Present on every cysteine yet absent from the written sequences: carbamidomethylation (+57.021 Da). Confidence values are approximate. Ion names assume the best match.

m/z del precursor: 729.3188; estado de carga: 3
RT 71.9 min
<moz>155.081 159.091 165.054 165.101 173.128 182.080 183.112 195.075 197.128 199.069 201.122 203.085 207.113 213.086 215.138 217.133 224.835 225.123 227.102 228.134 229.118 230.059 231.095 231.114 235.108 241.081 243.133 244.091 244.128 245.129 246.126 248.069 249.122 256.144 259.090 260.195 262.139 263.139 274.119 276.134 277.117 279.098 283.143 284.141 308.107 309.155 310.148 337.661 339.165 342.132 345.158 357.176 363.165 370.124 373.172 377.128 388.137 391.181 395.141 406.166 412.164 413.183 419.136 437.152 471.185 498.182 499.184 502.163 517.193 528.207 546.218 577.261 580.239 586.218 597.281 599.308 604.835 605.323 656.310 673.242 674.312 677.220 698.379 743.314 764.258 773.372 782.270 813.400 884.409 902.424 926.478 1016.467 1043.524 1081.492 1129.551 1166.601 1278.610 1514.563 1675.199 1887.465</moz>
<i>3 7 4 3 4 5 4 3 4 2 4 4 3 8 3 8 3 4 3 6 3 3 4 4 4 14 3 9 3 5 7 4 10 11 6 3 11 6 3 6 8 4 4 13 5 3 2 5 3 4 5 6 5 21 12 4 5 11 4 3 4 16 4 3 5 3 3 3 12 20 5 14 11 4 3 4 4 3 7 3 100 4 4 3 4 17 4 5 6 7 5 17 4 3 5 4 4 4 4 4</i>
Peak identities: 674.312 is y5, 370.124 is b3-H2O, 528.207 is int. PWED, 1016.467 is y8, 413.183 is int. PWE, 577.261 is y4, 241.081 is b2-H2O, 284.141 is int. PW, 517.193 is b4-H2O, 373.172 is y3-H2O, 391.181 is y3, 262.139 is y2, 256.144 is int. PW-CO, 249.122 is int. EF-CO, 244.091 is int. NE, 277.117 is int. EF, 902.424 is y7, 159.091 is immonium W, 884.409 is y7-H2O, 228.134 is int. IN, 357.176 is int. INE, 276.134 is int. FQ, 259.090 is b2, 388.137 is b3, 1129.551 is y9, 337.661 is y5++, 363.165 is int. SFQ, 308.107 is int. FC, 782.270 is b6, 197.128 is int. VP, 201.122 is int. EV-CO, 231.095 is a2, 677.220 is b5-H2O, 764.258 is b6-H2O, 377.128 is int. FCS-H2O, 248.069 is int. CS, 235.108 is int. SF, 395.141 is int. FCS, 207.113 is int. SF-CO, 339.165 is int. INE-H2O, 229.118 is int. EV, 230.059 is int. CS-H2O, 244.128 is y2-H2O
Suggested sequence: EEEFCSFQINEVPWEDK
Confidence: high
Other possibilities: none found
PTMs: only the fixed ones; Molecular formula: C97H136N22O34S; Calculated monoisotopic mass: 2184.9310 Da; Error: +1.6 ppm; Share of listed intensity explained: 63%; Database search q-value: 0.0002; Protein: Cystatin-D (CST5, P28325); Protein positions: 115-131; Observed mass: 2184.935 Da; Order not fixed by the main ion series: F4-S6, F7-Q8, E11-V12, D16-K17

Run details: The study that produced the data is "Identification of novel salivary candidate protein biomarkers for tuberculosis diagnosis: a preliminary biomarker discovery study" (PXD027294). Taxonomy: Homo sapiens. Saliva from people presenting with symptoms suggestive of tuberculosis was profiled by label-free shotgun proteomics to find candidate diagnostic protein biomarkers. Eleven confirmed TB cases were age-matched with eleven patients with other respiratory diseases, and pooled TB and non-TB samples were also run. The sample: material: saliva. Digestion of the proteins employed trypsin. Instrument: Q Exactive (fragmentation by HCD).